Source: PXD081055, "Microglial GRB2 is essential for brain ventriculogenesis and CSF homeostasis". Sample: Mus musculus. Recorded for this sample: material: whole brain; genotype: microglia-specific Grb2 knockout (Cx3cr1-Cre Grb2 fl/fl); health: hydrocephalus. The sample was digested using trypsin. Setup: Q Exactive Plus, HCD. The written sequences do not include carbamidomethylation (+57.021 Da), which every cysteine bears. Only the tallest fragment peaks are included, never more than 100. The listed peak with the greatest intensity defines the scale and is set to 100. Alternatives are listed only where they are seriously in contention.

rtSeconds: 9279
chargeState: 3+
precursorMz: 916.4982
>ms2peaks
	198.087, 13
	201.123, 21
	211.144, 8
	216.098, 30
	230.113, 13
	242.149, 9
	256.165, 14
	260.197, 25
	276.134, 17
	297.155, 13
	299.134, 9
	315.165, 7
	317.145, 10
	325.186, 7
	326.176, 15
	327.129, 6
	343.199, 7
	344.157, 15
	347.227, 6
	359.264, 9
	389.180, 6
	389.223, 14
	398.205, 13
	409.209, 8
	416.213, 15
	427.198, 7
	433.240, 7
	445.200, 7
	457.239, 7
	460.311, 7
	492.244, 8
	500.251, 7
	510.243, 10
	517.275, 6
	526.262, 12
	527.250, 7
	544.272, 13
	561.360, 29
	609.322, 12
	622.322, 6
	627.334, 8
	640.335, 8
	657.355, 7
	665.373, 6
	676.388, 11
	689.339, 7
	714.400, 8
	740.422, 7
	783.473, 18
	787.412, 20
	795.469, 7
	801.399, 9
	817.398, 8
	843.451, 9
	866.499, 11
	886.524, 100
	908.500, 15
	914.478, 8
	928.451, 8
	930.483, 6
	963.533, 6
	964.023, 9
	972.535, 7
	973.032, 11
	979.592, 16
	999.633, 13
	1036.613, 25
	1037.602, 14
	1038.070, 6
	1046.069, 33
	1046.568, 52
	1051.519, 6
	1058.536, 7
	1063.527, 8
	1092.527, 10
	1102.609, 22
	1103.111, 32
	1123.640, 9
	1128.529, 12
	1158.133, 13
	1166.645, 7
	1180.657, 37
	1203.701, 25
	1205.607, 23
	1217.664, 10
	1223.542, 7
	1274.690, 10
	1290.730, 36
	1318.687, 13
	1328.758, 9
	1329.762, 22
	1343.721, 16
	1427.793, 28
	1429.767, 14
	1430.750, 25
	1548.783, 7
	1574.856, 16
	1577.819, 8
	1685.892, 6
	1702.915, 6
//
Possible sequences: {"VTNTQIFQLQFHSGFIPLDTTVLK": "99%"}
Formula: C128H199N31O36; Precursor mass error: +1.2 ppm; Intensity explained: 59%; Protein's organism: Mus musculus; Neutral mass: 2746.473 Da; Order taken from the database: V1-T2, F15-I16, P17-L18, L23-K24
Matched peaks: 886.524 is y8; 1046.568 is y18++ 13C; 1290.730 is y12; 1046.069 is y18++; 1103.111 is y19++ 13C; 216.098 is int TN; 561.360 is y5; 1427.793 is y13; 1203.701 is y11; 260.197 is y2; 1102.609 is y19++; 201.123 is b2; 276.134 is int FQ; 1574.856 is y14; 416.213 is b4; 908.500 is y16++; 344.157 is int NTQ; 544.272 is b5; 198.087 is int TN-H2O; 297.155 is b3-H2O; 1158.133 is y20-NH3++; 230.113 is int TQ; 398.205 is b4-H2O; 526.262 is b5-H2O; 676.388 is y6; 973.032 is y17++ 13C; 317.145 is int TNT; 843.451 is y15-NH3++; 964.023 is y17-NH3++; 801.399 is b14++; 242.149 is int QI; 359.264 is y3; 299.134 is int TNT-H2O; 714.400 is y13++; 211.144 is int IP; 627.334 is int PLDTTV; 914.478 is b8-H2O; 640.335 is b6-NH3; 657.355 is b6; 972.535 is y17++; 457.239 is int NTQI; 527.250 is b5-NH3; 1166.645 is y20++; 460.311 is y4; 343.199 is int TQI; 315.165 is b3; 325.186 is int TQI-H2O; 963.533 is y17-H2O++; 517.275 is int QIFQ; 1702.915 is y15; 1685.892 is y15-NH3
Apparently also in the isolation window: VGVFSYGSGLAATLYSLK, charge 2, m/z 916.99; its peaks: 256.165 is b3; 347.227 is y3; 866.499 is y8; 1123.640 is y11; 1180.657 is y12; 1343.721 is y13; 1430.750 is y14; 1577.819 is y15